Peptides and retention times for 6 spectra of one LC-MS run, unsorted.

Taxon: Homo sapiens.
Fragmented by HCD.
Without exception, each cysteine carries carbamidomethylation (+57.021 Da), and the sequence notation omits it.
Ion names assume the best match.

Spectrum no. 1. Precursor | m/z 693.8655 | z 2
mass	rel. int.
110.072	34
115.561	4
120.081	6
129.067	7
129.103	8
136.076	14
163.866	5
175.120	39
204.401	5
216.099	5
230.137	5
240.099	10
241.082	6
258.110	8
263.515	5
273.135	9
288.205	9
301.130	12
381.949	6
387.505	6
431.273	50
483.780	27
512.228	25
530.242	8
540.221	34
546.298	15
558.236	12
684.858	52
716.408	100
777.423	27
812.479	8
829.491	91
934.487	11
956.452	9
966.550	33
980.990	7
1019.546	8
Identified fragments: {"175.12": "y(1) +R", "431.27": "y(3) +QK", "546.30": "y(4) +D", "716.41": "y(6) +GL", "829.49": "y(7) +L", "966.55": "y(8) +H", "483.78": "y(8)^2", "258.11": "b(2) +EQ", "558.24": "b(4) +YH", "956.45": "b(8)", "240.10": "b(2)-18", "241.08": "b(2)-17", "540.22": "b(4)-18", "684.86": "p-18^2", "273.14": "YH-28 internal", "301.13": "YH internal", "110.07": "immonium H", "136.08": "immonium Y"}
Likeliest peptide: EQYHLGLDQKR 0.99
tR = 42.3 min

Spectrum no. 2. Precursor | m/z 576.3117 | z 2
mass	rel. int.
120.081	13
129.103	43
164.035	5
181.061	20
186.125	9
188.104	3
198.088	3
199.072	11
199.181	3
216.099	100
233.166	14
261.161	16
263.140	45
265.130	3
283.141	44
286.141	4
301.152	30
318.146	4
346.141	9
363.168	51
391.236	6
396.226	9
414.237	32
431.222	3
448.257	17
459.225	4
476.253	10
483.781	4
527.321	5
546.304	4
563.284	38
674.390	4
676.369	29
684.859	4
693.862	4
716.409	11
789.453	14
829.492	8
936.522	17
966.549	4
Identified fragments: {"263.14": "y(2) +PF", "391.24": "y(3) +K", "448.26": "y(4) +G", "563.28": "y(5) +N[+0.9840]", "676.37": "y(6) +I", "789.45": "y(7) +L", "936.52": "y(8) +F", "216.10": "b(2) +SQ", "363.17": "b(3) +F", "476.25": "b(4) +L", "198.09": "b(2)-18", "199.07": "b(2)-17", "346.14": "b(3)-17", "459.23": "b(4)-17", "188.10": "a(2)", "186.13": "GK internal", "233.17": "FL-28 internal", "261.16": "FL internal", "286.14": "IN[+0.9840]G internal", "301.15": "N[+0.9840]GK internal", "414.24": "IN[+0.9840]GK internal", "120.08": "immonium F"}
Likeliest peptide: SQFLIN[+0.9840]GKPF 0.99
tR = 48.5 min

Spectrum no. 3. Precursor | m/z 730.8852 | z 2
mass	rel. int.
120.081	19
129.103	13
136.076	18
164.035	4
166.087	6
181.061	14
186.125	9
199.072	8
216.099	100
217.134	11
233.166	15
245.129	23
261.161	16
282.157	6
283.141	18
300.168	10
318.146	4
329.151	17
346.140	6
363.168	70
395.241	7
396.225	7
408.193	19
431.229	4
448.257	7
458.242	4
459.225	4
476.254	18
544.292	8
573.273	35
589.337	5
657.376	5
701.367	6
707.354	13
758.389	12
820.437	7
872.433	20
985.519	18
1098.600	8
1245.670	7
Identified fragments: {"166.09": "y(1) +F", "329.15": "y(2) +Y", "573.27": "y(4) +PF", "701.37": "y(5) +K", "758.39": "y(6) +G", "872.43": "y(7) +N", "985.52": "y(8) +I", "1098.60": "y(9) +L", "1245.67": "y(10) +F", "216.10": "b(2) +SQ", "363.17": "b(3) +F", "476.25": "b(4) +L", "589.34": "b(5) +I", "199.07": "b(2)-17", "346.14": "b(3)-17", "458.24": "b(4)-18", "459.23": "b(4)-17", "448.26": "a(4)", "186.13": "GK internal", "217.13": "PF-28 internal", "233.17": "FL-28 internal", "245.13": "PF internal", "261.16": "FL internal", "300.17": "NGK internal", "408.19": "PFY internal", "120.08": "immonium F", "136.08": "immonium Y"}
Likeliest peptide: SQFLINGKPFYF 0.99
tR = 57.5 min

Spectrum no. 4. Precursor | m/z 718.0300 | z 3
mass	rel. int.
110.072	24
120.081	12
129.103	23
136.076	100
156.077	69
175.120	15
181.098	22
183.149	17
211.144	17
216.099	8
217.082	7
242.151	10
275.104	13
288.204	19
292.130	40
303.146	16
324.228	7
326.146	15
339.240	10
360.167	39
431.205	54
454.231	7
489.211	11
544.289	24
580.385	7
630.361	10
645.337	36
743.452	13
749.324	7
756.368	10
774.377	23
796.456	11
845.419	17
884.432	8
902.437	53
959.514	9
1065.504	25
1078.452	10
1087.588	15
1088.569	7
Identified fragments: {"156.08": "y(1) +H", "303.15": "y(2) +F", "360.17": "y(3) +G", "431.21": "y(4) +A", "544.29": "y(5) +I", "645.34": "y(6) +T", "774.38": "y(7) +E", "845.42": "y(8) +A", "902.44": "y(9) +G", "1065.50": "y(10) +Y", "292.13": "b(2) +YQ", "630.36": "b(5) +KPI", "743.45": "b(6) +I", "1087.59": "b(9) +QSE", "756.37": "y(7)-18", "884.43": "y(9)-18", "275.10": "b(2)-17", "183.15": "PI-28 internal", "211.14": "PI internal", "216.10": "QS internal", "217.08": "SE internal", "242.15": "IQ internal", "324.23": "PII internal", "339.24": "KPI internal", "110.07": "immonium H", "120.08": "immonium F", "136.08": "immonium Y"}
Likeliest peptide: YQKPIIQSEYGAETIAGFH 0.99
tR = 44.9 min

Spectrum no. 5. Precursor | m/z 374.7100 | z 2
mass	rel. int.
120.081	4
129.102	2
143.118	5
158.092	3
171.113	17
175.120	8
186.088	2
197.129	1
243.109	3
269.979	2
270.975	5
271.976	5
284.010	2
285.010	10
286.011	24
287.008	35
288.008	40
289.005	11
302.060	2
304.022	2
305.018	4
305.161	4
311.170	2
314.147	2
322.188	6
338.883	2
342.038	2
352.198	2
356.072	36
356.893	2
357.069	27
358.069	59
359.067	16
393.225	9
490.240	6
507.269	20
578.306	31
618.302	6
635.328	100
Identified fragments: {"175.12": "y(1) +R", "322.19": "y(2) +F", "393.23": "y(3) +A", "507.27": "y(4) +N", "578.31": "y(5) +A", "635.33": "y(6) +G", "171.11": "b(2) +LG", "158.09": "y(1)-17", "305.16": "y(2)-17", "490.24": "y(4)-17", "618.30": "y(6)-17", "143.12": "a(2)", "186.09": "AN internal", "243.11": "GAN internal", "314.15": "GANA internal", "120.08": "immonium F"}
Likeliest peptide: LGANAFR 0.99
tR = 29.8 min

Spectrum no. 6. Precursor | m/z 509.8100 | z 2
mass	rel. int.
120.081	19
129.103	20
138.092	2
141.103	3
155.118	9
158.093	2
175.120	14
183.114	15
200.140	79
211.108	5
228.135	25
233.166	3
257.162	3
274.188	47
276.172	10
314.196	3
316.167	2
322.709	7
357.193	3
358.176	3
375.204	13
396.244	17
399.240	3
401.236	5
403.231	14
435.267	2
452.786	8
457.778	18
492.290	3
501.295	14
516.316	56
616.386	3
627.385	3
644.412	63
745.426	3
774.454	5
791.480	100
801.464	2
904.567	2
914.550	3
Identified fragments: {"175.12": "y(1) +R", "274.19": "y(2) +V", "403.23": "y(3) +E", "516.32": "y(4) +L", "644.41": "y(5) +K", "322.71": "y(5)^2", "791.48": "y(6) +F", "396.24": "y(6)^2", "904.57": "y(7) +L", "452.79": "y(7)^2", "228.14": "b(2) +NL", "375.20": "b(3) +F", "616.39": "b(5) +KL", "745.43": "b(6) +E", "158.09": "y(1)-17", "257.16": "y(2)-17", "627.39": "y(5)-17", "314.20": "y(5)-17^2", "774.45": "y(6)-17", "211.11": "b(2)-17", "357.19": "b(3)-18", "358.18": "b(3)-17", "200.14": "a(2)", "501.30": "p-17^2", "276.17": "FK internal", "120.08": "immonium F"}
Likeliest peptide: NLFKLEVR 0.99
tR = 40.4 min